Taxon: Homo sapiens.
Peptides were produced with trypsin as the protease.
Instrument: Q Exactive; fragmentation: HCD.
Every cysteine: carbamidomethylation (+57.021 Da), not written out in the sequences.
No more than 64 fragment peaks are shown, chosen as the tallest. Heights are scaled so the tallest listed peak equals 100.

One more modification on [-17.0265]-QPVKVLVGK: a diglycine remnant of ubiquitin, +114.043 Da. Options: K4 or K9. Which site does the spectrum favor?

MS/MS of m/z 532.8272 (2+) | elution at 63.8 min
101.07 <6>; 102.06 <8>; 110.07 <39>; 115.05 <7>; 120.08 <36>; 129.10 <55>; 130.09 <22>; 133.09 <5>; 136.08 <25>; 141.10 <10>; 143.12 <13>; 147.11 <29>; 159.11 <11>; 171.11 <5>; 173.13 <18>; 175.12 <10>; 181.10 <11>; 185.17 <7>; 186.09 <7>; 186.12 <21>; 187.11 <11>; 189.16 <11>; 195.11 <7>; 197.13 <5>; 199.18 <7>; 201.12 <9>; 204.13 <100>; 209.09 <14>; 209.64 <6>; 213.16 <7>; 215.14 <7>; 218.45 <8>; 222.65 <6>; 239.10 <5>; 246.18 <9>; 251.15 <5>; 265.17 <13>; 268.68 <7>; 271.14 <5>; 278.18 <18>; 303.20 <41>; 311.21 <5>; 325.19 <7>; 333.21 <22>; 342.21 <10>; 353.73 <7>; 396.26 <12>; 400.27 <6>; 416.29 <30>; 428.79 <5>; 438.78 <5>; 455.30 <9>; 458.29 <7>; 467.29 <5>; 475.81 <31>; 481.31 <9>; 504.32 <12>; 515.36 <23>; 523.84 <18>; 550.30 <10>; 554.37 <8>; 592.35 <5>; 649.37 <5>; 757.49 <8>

The modification sits at K4, so the peptide is [-17.0265]-QPVK[+114.0429]VLVGK. Judged by y2 at 204.13, y3 at 303.20 and y4 at 416.29, the fit is to K4 and not to K9.

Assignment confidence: confident, 99%
Fragment assignments: y1 = 147.11, y2 = 204.13, y3 = 303.20, y4 = 416.29, y5 = 515.36, y6 = 757.49, y7++ = 428.79, b2 = 209.09, b4 = 550.30, b5 = 649.37, b5++ = 325.19, y1-H2O = 129.10, y1-NH3 = 130.09, y2-H2O = 186.12, y2-NH3 = 187.11, a2 = 181.10, internal-K[+114.0429]VL = 455.30, internal-VK[+114.0429]VL = 554.37, immonium Q = 101.07